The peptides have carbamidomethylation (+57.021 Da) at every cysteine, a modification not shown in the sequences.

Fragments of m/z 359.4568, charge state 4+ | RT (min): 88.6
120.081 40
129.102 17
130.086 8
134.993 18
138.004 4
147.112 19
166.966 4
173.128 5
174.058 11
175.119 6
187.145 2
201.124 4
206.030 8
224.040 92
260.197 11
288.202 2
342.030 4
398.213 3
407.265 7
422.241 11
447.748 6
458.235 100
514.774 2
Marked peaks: 120.081 (imm(F)) | 129.102 (y1-H2O) | 130.086 (y1-NH3) | 147.112 (y1) | 173.128 (a2) | 201.124 (b2) | 260.197 (y2) | 407.265 (y3) | 458.235 (b8(2+)) | 514.774 (b9(2+))
Match: LSRREGTDLFLK 90%
Monoisotopic mass: 1433.7991 Da; Error: -0.7 ppm; Explained intensity: 55%; Observed mass: 1433.798 Da

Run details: The sample was taken from Pseudomonas putida KT2440. Sample details: strain: PaW85 (KT2440 isogenic); material: whole cells; genotype: truA deletion; medium: M9 glucose + casamino acids; time: mid-log phase. The digestion used trypsin. Data were collected on LTQ Orbitrap XL.